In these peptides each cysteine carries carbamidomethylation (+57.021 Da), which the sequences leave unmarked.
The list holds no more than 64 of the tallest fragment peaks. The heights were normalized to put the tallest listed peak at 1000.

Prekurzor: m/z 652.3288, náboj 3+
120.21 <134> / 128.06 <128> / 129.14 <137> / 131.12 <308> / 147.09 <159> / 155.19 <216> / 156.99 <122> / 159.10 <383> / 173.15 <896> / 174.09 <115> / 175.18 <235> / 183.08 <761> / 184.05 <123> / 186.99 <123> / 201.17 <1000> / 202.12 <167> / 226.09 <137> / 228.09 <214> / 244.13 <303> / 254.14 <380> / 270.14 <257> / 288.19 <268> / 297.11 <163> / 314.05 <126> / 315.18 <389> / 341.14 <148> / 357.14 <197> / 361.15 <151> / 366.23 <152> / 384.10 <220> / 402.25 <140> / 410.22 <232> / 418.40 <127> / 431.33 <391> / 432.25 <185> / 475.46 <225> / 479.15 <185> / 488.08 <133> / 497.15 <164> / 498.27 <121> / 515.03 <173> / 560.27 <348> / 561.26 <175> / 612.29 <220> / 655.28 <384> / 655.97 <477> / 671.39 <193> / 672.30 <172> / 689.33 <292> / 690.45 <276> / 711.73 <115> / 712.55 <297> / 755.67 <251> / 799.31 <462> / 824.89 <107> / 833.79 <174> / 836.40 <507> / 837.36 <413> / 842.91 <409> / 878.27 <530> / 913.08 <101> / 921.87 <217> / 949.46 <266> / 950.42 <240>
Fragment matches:
147.09  y1 +K
431.33  y3 +QR
560.27  y4 +E
689.33  y5 +E
836.40  y6 +F
949.46  y7 +L
612.29  y10^2 +SAD
655.28  y11^2 +S
755.67  y13^2 +SI
799.31  y14^2 +S
842.91  y15^2 +S
878.27  y16^2 +A
201.17  b2 +LS
183.08  b2-18
254.14  b3-18
341.14  b4-18
173.15  a2
244.13  a3
Possible sequences: {"LSASSSISSADLFEEQRK": "99%"}
Modified residues: none | Chemical formula: C82H135N23O32 | Monoisotopic mass: 1953.9643 Da | Error: +0.1 ppm | Intensity explained: 46% | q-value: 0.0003 | Measured neutral mass: 1953.965 Da

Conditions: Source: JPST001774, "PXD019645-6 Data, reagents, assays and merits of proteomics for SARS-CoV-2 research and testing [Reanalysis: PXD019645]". The protease used was trypsin. Spectrometer: Orbitrap Fusion Lumos. Fragment tolerance: 0.5 m/z.